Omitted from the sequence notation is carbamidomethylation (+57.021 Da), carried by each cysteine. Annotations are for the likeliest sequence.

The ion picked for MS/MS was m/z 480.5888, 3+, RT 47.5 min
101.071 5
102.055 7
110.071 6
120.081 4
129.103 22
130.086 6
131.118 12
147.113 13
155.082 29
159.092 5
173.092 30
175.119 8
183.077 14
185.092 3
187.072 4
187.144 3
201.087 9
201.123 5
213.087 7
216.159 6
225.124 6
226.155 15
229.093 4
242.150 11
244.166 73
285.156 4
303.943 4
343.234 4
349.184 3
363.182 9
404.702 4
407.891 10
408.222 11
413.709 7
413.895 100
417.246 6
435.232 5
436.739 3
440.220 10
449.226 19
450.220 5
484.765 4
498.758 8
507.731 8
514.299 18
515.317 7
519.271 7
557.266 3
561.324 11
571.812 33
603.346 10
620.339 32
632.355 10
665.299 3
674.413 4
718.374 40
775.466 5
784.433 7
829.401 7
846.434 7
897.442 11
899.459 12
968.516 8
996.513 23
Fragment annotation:
* 147.113 = y1 +K
* 244.166 = y2 +P
* 343.234 = y3 +V
* 515.317 = y5 +TA
* 514.299 = y9 2+
* 571.812 = y10 2+ +D
* 620.339 = y11 2+ +P
* 413.895 = y11 3+
* 201.087 = b2 +EA
* 129.103 = y1-H2O
* 130.086 = y1-NH3
* 226.155 = y2-H2O
* 183.077 = b2-H2O
* 102.055 = a1
* 173.092 = a2
* 101.071 = imm(Q)
Best hit: EAPDDRLQTAVPK
How sure: 99%
Elemental formula: C61H102N18O22 | Calculated mass: 1438.7416 Da | Precursor error: +2.1 ppm | Share of listed intensity explained: 49% | Protein's organism: Mus musculus | Observed mass: 1438.745 Da | Order not fixed by the main ion series: E1-A2, D5-Q8, T9-A10
Looks chimeric with: LQDSVLER [z=2] - y1 175.119, b2 242.150, y3 417.246, y5 603.346, y6 718.374, y7 846.434

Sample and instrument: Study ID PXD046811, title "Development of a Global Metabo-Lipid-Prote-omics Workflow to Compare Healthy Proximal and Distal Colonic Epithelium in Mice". The material is from Mus musculus. Sample conditions: genotype: wild type; health: healthy. Proteins were subjected to digestion with trypsin. Fragmentation was carried out by HCD, with Q Exactive HF-X as the instrument.